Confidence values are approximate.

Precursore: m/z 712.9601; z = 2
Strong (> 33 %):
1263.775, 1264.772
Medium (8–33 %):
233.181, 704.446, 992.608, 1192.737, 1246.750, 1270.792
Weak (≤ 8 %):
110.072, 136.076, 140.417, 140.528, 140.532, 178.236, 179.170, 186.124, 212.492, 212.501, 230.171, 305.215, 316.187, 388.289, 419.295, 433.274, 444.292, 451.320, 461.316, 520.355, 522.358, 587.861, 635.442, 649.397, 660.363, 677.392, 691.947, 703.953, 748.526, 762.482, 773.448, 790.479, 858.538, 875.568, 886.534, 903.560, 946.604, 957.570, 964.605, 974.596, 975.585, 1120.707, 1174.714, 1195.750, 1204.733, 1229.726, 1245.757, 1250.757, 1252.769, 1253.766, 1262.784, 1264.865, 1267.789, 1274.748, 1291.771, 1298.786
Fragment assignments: 451.320 = y1, 522.358 = y2, 635.442 = y3, 748.526 = y4, 964.605 = y6, 461.316 = b1, 677.392 = b3, 790.479 = b4, 903.560 = b5, 974.596 = b6, 660.363 = b3-NH3, 773.448 = b4-NH3, 886.534 = b5-NH3, 957.570 = b6-NH3, 520.355 = a2, 649.397 = a3, 762.482 = a4, 875.568 = a5, 946.604 = a6, 703.953 = prec-H2O++, 704.446 = prec-NH3++, 305.215 = intact tag
Putative IDs:
1. [TMTpro]-RSELIAK[TMTpro] | 98%
Mods: a TMTpro tag on the N-terminus and a TMTpro tag on K7
Formula: C51[13C]14H115N13[15N]4O17
Monoisotopic mass: 1423.9008 Da
Share of listed intensity explained: 20%
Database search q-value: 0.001

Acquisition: Taxonomy: Mus musculus. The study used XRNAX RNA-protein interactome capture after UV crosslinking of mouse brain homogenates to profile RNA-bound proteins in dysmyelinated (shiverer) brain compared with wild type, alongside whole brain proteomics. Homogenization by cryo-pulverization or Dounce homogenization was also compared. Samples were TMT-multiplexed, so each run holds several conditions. The peptides result from digestion with trypsin. Fragmentation was carried out by HCD, with Q Exactive HF-X as the instrument.